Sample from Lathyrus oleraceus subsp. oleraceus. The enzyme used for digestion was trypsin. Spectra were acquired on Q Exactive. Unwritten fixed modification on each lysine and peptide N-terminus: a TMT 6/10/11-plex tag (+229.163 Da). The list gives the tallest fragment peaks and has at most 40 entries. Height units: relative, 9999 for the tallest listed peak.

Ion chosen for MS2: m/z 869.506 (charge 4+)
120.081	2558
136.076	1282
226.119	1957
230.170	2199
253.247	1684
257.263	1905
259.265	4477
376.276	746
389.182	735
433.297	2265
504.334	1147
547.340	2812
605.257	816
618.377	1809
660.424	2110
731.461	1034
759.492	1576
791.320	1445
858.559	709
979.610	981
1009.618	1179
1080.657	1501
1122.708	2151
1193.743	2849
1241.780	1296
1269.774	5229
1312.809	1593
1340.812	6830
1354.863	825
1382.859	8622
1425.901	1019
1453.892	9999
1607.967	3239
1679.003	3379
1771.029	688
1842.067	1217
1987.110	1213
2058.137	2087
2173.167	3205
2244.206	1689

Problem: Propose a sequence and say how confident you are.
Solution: SKPHTLFLPQYTDADFILVVLNGKA 0.99

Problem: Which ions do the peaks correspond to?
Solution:
1382.859 → b8
1269.774 → b7
1607.967 → b10
2173.167 → b15
120.081 → imm(F)
230.170 → whole tag
1122.708 → b6
2058.137 → b14
618.377 → y4
1241.780 → a7
136.076 → imm(Y)
1987.110 → b13
1009.618 → b5
504.334 → y3
731.461 → y5
1354.863 → a8
605.257 → internal-PQYTD
389.182 → internal-PQY
1771.029 → b11

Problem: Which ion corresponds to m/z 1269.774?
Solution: m/z 1269.774 represents b7, namely the first 7 residues (SKPHTLF), charge 1+.